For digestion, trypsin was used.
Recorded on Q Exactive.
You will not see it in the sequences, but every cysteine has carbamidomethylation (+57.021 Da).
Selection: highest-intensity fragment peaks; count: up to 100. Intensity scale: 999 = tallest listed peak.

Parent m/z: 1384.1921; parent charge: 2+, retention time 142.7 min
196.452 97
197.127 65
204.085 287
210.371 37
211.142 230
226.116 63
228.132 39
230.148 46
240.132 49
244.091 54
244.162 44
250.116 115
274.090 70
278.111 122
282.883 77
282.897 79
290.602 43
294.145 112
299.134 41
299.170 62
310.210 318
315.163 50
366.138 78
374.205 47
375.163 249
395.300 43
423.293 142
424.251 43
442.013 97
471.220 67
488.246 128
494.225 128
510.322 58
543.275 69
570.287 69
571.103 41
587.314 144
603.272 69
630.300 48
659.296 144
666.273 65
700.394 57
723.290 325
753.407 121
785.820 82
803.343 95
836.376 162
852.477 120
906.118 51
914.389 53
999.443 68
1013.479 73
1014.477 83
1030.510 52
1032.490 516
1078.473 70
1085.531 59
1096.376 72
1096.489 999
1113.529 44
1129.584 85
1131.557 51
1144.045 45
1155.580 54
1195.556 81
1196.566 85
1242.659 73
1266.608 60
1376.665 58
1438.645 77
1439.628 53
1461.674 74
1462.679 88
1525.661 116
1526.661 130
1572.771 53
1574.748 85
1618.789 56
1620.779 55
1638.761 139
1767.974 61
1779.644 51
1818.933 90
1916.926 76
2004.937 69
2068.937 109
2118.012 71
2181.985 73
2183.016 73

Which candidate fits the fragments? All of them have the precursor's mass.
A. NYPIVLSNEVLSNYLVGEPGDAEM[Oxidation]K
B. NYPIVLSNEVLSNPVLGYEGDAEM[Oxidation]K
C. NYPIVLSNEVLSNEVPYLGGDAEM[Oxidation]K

Final answer: C, NYPIVLSNEVLSNEVPYLGGDAEM[Oxidation]K. Matching the b and y ions to the spectrum gives 15 for A, 14 for B and 20 for C.

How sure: good, 90%
Explained peaks:
294.145 → y2
494.225 → y4
666.273 → y6
723.290 → y7
836.376 → y8
999.443 → y9
1096.489 → y10
1195.556 → y11
1438.645 → y13
1525.661 → y14
1638.761 → y15
278.111 → b2
375.163 → b3
488.246 → b4
587.314 → b5
700.394 → b6
1030.510 → b9
1129.584 → b10
1242.659 → b11
1572.771 → b14
230.148 → y2-CH4SO
659.296 → y7-CH4SO
1032.490 → y10-CH4SO
1078.473 → y10-H2O
1461.674 → y14-CH4SO
1574.748 → y15-CH4SO
1131.557 → y21-H2O++
471.220 → b4-NH3
570.287 → b5-NH3
1013.479 → b9-NH3
250.116 → a2
197.127 → int VP
211.142 → int PI
228.132 → int LGG
244.091 → int NE
310.210 → int PIV
315.163 → int LSN
374.205 → int YPI
423.293 → int PIVL
510.322 → int PIVLS
603.272 → int PYLGGD
1014.477 → b9-NH3 iso1
1196.566 → y11 iso1
1462.679 → y14-CH4SO iso1
1526.661 → y14 iso1